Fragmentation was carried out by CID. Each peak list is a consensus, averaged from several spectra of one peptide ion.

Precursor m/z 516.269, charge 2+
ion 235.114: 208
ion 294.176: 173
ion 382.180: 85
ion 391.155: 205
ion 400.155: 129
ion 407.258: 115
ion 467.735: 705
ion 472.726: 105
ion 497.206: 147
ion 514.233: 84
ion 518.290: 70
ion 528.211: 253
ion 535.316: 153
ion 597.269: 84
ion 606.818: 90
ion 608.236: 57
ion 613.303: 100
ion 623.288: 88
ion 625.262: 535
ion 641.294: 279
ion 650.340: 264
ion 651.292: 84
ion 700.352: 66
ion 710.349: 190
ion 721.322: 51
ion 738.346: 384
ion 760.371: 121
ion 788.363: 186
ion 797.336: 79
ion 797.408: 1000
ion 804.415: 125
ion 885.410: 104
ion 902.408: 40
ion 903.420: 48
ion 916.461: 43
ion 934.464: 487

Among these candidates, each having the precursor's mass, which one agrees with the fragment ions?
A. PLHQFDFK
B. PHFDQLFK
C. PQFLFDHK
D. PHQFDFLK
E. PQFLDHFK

Best fit: B
Matched b and y ions: 5 for A, 13 for B, 3 for C, 7 for D and 5 for E.

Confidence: almost certain, 99%
Fragment matches: 235.11: b(2); 294.18: y(2); 382.18: b(3); 391.16: internal FDQ; 400.16: internal HFD; 407.26: y(3); 467.74: y(7)(2+); 497.21: b(4); 518.29: y(4)-NH3; 528.21: internal HFDQ; 535.32: y(4); 597.27: a(5); 608.24: b(5)-NH3; 625.26: b(5); 650.34: y(5); 710.35: a(6); 721.32: b(6)-NH3; 738.35: b(6); 797.41: y(6); 885.41: b(7); 916.46: y(7)-H2O; 934.46: y(7)